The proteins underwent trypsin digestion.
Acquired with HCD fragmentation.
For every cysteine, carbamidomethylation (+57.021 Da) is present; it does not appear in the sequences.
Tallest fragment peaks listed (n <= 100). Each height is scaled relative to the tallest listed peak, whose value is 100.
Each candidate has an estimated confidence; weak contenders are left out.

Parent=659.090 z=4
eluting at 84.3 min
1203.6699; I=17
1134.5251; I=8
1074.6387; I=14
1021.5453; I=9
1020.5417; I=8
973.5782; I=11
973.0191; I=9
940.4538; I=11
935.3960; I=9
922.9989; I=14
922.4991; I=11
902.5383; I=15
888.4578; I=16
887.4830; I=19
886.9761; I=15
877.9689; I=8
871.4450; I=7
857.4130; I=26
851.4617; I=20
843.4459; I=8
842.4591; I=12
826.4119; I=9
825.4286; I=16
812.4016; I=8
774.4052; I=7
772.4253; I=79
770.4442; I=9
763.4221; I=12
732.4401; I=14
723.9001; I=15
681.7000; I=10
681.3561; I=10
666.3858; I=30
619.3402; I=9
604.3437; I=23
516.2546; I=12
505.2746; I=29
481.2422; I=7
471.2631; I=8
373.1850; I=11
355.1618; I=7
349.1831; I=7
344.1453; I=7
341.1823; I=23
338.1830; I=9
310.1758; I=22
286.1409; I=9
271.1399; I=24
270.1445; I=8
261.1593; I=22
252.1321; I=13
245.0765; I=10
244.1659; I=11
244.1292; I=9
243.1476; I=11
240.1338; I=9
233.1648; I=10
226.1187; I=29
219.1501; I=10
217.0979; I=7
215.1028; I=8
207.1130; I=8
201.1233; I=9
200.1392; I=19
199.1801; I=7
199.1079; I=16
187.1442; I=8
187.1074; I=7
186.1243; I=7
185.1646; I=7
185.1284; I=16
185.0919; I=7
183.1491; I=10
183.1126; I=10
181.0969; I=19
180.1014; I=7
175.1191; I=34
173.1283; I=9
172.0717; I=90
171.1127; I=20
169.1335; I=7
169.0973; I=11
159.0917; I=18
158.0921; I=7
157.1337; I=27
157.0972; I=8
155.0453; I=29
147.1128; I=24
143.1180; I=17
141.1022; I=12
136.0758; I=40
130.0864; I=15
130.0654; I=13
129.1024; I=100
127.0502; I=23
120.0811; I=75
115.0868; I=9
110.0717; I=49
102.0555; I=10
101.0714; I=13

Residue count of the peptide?
The peptide is 27 residues long.

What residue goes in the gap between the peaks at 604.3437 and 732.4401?
Gap of 128.0964 observed, consistent with residue mass 128.0950 for lysine (K).

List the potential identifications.
GNVFSSPTAAGTPN(deam)KETAGLKVGVSSR (90%)

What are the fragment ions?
{"b(2)": 172.07, "y(15)++": 772.43, "immonium F": 120.08, "y(1)": 175.12, "y(13)++": 666.39, "int TAA-H2O": 226.12, "y(5)": 505.27, "b(2)-NH3": 155.05, "b(18)-H2O++": 857.41, "b(3)": 271.14, "int PN(deam)K": 341.18, "y(6)": 604.34, "y(17)++": 851.46, "y(18)++ isotope": 887.48, "y(12)": 1203.67, "y(18)++": 886.98, "y(9)": 902.54, "y(14)++": 723.90, "y(11)": 1074.64, "y(7)": 732.44, "y(19)++ isotope": 923.00, "int PTA-H2O": 252.13, "y(15)-H2O++": 763.42, "y(17)-H2O++": 842.46, "y(10)": 973.58, "a(3)": 243.15, "y(19)++": 922.50, "immonium E": 102.06, "y(20)++": 973.02, "y(21)++": 1021.55, "int SPT": 286.14, "int TAA": 244.13, "y(18)-H2O++": 877.97, "int PTA": 270.14, "y(1)-NH3": 158.09, "y(3)": 349.18}